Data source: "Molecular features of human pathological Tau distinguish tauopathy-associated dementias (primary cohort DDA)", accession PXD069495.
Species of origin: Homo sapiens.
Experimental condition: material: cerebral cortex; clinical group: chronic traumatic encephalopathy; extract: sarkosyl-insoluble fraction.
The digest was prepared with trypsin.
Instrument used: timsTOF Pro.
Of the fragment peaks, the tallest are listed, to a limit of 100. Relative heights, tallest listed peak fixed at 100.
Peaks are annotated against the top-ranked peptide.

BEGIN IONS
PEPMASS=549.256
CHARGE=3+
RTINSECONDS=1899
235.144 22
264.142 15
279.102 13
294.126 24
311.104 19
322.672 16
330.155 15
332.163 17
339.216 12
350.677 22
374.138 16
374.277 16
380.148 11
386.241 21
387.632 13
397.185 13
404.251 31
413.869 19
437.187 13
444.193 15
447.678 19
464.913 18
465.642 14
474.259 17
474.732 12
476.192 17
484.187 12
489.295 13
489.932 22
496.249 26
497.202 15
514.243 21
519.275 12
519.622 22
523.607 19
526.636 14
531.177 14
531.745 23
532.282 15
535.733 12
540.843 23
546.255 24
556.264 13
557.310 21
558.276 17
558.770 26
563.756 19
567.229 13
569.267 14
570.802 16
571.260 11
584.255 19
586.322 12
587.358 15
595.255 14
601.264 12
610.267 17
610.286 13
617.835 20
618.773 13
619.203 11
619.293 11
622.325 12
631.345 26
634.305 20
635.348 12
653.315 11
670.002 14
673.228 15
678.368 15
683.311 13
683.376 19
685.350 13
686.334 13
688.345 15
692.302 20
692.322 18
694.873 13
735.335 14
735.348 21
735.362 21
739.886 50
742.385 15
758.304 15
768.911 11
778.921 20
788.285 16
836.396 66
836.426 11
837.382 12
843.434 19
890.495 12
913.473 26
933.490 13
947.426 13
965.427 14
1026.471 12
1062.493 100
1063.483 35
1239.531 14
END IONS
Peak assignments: 404.251 [y3] | 519.275 [y4] | 634.305 [y5] | 735.348 [y6] | 836.396 [y7] | 965.427 [y8] | 1062.493 [y9] | 531.745 [y9 2+] | 618.773 [y10 2+] | 692.302 [y11 2+] | 584.255 [b4] | 386.241 [y3-H2O] | 947.426 [y8-H2O] | 610.267 [y10-NH3 2+] | 683.311 [y11-H2O 2+] | 235.144 [a2]
Best hit: YVFC[Propionamide]PETTDDEKK
Confidence: 99%
PTMs: propionamide on C4 | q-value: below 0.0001 | Observed mass: 1644.746 Da | Order not shown by the fragments: Y1-V2, E11-K13